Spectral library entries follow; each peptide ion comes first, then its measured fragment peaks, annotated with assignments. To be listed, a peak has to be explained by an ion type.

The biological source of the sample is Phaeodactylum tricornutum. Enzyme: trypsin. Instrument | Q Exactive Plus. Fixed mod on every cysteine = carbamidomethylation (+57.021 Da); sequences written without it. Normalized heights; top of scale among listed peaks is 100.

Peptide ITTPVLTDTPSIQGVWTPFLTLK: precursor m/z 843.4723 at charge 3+
185.092 [19] = int. PS, 186.087 [11] = int. QG, 187.143 [11] = a2, 197.128 [50] = b2-H2O
199.108 [4] = int. TP, 201.123 [11] = int. SI, 213.160 [5] = int. VL, 215.138 [17] = b2
217.082 [5] = int. TD, 217.134 [9] = int. PF-CO, 242.149 [11] = int. IQ, 245.129 [15] = int. PF
260.196 [6] = y2, 285.154 [11] = int. QGV, 288.133 [6] = int. WT, 298.176 [44] = b3-H2O
310.212 [21] = int. PVL, 358.212 [11] = int. PFL, 359.727 [6] = y6(2+), 361.244 [24] = y3
362.205 [5] = int. FLT, 411.259 [13] = int. TPVL, 459.260 [14] = int. TPFL, 474.327 [15] = y4
483.255 [5] = int. PSIQG, 494.294 [12] = b5-H2O, 512.306 [12] = b5, 526.283 [16] = int. PVLTD
572.345 [5] = int. PFLTL, 582.326 [4] = int. PSIQGV, 607.378 [10] = b6-H2O, 625.392 [13] = b6
627.332 [19] = int. PVLTDT, 636.360 [5] = y11-H2O(2+), 700.434 [5] = y6-H2O, 718.449 [100] = y6
819.498 [55] = y7, 841.459 [15] = b8, 924.501 [17] = b9-H2O, 942.513 [14] = b9
987.555 [10] = y8-H2O, 1005.577 [86] = y8, 1104.641 [13] = y9, 1108.578 [10] = b11-H2O
1126.595 [5] = b11, 1161.663 [52] = y10, 1272.694 [13] = y11-NH3, 1289.722 [15] = y11
Conf.: 99%

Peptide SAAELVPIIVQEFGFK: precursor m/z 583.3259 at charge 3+
129.102 [45] = y1-H2O, 130.086 [25] = y1-NH3, 131.081 [87] = a2, 147.112 [52] = y1
159.076 [63] = b2, 183.149 [64] = int. PI-CO, 197.129 [13] = int. VP, 199.180 [48] = int. II-CO
201.087 [47] = int. AE, 211.143 [64] = int. PI, 215.138 [15] = int. EL-CO, 227.175 [43] = int. II
228.135 [12] = int. VQ, 230.113 [20] = b3, 243.133 [16] = int. EL, 314.171 [42] = int. AEL
324.227 [18] = int. PII, 341.144 [24] = b4-H2O, 341.216 [12] = int. IVQ, 351.201 [41] = y3
454.230 [40] = b5-H2O, 472.241 [48] = b5, 498.272 [66] = y4, 571.308 [58] = b6
627.313 [24] = y5, 738.344 [19] = y6-NH3, 755.372 [49] = y6, 854.435 [100] = y7
967.519 [60] = y8, 1080.597 [17] = y9
Conf.: 99%

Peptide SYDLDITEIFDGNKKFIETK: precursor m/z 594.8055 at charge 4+
172.071 [2] = int. GN, 187.144 [7] = int. IT-CO, 197.128 [8] = int. IT-H2O, 201.123 [66] = int. DL-CO
203.102 [7] = int. TE-CO, 213.086 [5] = int. TE-H2O, 215.139 [15] = int. IT, 223.107 [100] = a2
229.118 [27] = int. DL, 230.150 [5] = y2-H2O, 231.097 [16] = int. TE, 233.164 [11] = int. IF-CO
235.107 [5] = int. FD-CO, 243.133 [5] = int. EI, 248.160 [28] = y2, 251.102 [17] = b2
261.159 [6] = int. IF, 263.102 [3] = int. FD, 279.097 [7] = int. YD, 312.155 [5] = int. DIT-H2O
326.169 [5] = int. ITE-H2O, 330.167 [2] = int. DIT, 344.145 [25] = int. DLD, 344.183 [6] = int. ITE
359.191 [9] = y3-H2O, 366.129 [21] = b3, 376.186 [2] = int. IFD, 377.202 [6] = y3
490.286 [5] = y4, 507.204 [2] = int. YDLD, 524.296 [3] = y9-NH3(2+), 532.809 [13] = y9(2+)
576.226 [2] = b5-H2O, 590.322 [15] = y10(2+), 637.356 [9] = y5, 654.848 [6] = y11-H2O(2+)
663.855 [27] = y11(2+), 720.396 [19] = y12(2+), 765.444 [8] = y6, 775.908 [2] = y13-H2O(2+)
784.916 [7] = y13(2+), 835.443 [12] = y14(2+), 893.536 [2] = y7, 940.492 [2] = y16-H2O(2+)
949.499 [8] = y16(2+), 1064.614 [10] = y9, 1162.604 [2] = y10-NH3, 1179.630 [8] = y10
1326.694 [7] = y11
Conf.: 99%